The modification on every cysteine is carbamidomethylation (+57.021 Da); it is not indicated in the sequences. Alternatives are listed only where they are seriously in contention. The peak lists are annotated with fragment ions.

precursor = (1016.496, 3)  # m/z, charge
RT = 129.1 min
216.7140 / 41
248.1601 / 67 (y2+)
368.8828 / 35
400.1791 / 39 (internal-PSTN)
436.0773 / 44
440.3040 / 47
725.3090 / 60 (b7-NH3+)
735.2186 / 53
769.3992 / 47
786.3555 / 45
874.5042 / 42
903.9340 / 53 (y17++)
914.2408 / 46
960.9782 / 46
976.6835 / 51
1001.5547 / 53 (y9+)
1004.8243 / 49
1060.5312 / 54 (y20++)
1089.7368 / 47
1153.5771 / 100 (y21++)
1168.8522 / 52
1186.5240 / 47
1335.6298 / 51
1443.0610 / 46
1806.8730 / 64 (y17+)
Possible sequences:
1) QDPSTNVWSLITTGTTNDDGRCPGLITK (prob. 60%)
2) anything else (prob. 40%)
Observed mass: 3046.466 Da

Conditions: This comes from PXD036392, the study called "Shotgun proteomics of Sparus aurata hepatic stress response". Sample: Sparus aurata. Liver proteins extracted in urea/thiourea/CHAPS, cleaned up, SP3 digestion with Trypsin/LysC; 500 ng peptides on nanoLC (50 cm C18 EASY-Spray) coupled to Q Exactive, positive-mode DDA top-10 HCD, label-free. The sample: material: liver; trial: overcrowding; time: 54 days. For digestion, trypsin was used. Spectra were acquired on Q Exactive.